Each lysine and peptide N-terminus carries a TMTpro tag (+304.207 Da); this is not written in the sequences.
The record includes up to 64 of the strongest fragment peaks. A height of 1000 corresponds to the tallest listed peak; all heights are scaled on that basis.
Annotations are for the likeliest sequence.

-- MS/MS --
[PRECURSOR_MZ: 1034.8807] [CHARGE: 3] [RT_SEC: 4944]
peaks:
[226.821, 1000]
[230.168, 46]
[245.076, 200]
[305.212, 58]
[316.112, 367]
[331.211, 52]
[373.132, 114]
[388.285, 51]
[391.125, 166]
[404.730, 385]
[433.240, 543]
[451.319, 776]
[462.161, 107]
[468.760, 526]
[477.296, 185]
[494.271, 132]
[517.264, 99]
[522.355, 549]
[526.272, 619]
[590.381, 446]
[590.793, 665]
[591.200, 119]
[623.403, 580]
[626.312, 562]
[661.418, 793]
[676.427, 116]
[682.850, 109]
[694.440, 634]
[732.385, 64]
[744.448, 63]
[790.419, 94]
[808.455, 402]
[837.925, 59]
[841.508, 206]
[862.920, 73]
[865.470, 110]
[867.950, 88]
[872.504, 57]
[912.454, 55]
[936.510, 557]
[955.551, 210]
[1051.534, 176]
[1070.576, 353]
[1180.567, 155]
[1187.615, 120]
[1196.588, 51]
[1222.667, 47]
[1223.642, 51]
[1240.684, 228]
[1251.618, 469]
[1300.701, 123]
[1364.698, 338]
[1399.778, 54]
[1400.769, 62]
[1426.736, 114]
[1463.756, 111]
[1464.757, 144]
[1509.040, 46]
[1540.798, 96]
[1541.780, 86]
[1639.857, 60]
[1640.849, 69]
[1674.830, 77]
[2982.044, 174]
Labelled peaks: y1 +K at 451.32, y2 +A at 522.36, y3 +T at 623.40, y4 +A at 694.44, y5 +F at 841.51, y6 +N at 955.55, y7 +D at 1070.58, y9 +GL at 1240.68, y11 +GE at 1426.74, y12 +N at 1540.80, y13 +V at 1639.86, b2 +TA at 477.30, b3 +L at 590.38, b4 +A at 661.42, b5 +M[+15.9949] at 808.46, b6 +G at 865.47, b7 +A at 936.51, b8 +D at 1051.53, b10 +EA at 1251.62, b11 +I at 1364.70, b12 +V at 1463.76, y4-H2O at 676.43, y9-H2O at 1222.67, y9-NH3 at 1223.64, b10-CH4SO at 1187.62, b11-CH4SO at 1300.70, b12-CH4SO at 1399.78, int(DE) at 245.08, int(ADE) at 316.11, int(GADE) at 373.13, int(M[+15.9949]GAD) at 391.13, whole tag at 305.21, b12 M+1 at 1464.76, y13 M+1 at 1640.85
Suggested sequence: TALAM[+15.9949]GADEAIVVNGEGLDNFATAK, probability 0.99
Modifications: oxidation on M5; Elemental formula: C122[13C]14H222N30[15N]4O45S; Calculated monoisotopic mass: 3101.6200 Da; Share of listed intensity explained: 59%; Backbone bonds with an ion: 20 of 24; Protein's organism: Bdellovibrio bacteriovorus; Observed mass: 3101.620 Da

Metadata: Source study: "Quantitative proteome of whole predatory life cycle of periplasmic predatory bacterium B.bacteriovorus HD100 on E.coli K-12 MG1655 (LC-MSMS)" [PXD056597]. Organism: Bdellovibrio bacteriovorus HD100. Recorded for this sample: strain: HD100 and K-12 MG1655; material: cell pellet; genotype: wild type; medium: Ca/HEPES buffer. Digest: trypsin. MS/MS acquired on Orbitrap Fusion Lumos.